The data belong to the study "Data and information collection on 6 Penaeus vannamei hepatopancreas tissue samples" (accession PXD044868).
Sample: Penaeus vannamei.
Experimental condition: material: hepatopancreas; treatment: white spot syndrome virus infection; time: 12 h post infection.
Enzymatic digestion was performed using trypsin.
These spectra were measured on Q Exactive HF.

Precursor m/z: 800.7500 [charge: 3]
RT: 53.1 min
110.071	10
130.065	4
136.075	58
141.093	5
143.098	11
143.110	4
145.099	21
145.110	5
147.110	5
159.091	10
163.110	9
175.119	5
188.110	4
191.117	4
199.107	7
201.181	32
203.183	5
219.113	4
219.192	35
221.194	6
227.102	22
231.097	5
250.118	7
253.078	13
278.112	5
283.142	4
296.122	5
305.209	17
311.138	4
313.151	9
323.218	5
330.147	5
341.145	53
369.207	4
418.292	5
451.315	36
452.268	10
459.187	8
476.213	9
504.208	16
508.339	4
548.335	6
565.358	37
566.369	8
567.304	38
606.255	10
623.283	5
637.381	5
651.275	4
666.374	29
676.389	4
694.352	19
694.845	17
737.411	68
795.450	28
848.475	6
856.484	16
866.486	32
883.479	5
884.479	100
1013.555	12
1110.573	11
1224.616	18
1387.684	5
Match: [+304.2054]-FDVAFPENYFATENK[+304.2054]
Match confidence: secure, 99%
Could also be: none in contention
Mods: an iTRAQ 8-plex tag on the N-terminus and an iTRAQ 8-plex tag on K15 | Formula: C98[13C]14H162N24[15N]2O32 | Mass error: +1.0 ppm | Share of listed intensity explained: 67% | Cleavages seen: 11 of 14 | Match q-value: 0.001 | Source protein: Chaperone DnaJ C-terminal domain-containing protein (C7M84_014857, A0A3R7LXF1) | Protein's organism: Penaeus vannamei | Measured neutral mass: 2399.228 Da | Stretches of unproven order: F1-D2, P6-E7, T12-E13
Fragment ions:
* 451.315 = y1
* 565.358 = y2
* 795.450 = y4
* 866.486 = y5
* 1013.555 = y6
* 567.304 = b2
* 666.374 = b3
* 737.411 = b4
* 884.479 = b5
* 1110.573 = b7
* 1224.616 = b8
* 1387.684 = b9
* 548.335 = y2-NH3
* 676.389 = y3-H2O
* 848.475 = y5-H2O
* 856.484 = a5
* 191.117 = AF-CO internal
* 199.107 = PE-CO internal
* 219.113 = AF internal
* 227.102 = PE internal
* 231.097 = TE internal
* 250.118 = NY-CO internal
* 278.112 = NY internal
* 283.142 = YF-CO internal
* 311.138 = YF internal
* 341.145 = PEN internal
* 504.208 = PENY internal
* 651.275 = PENYF internal
* 136.075 = Y immonium
* 305.209 = tag ion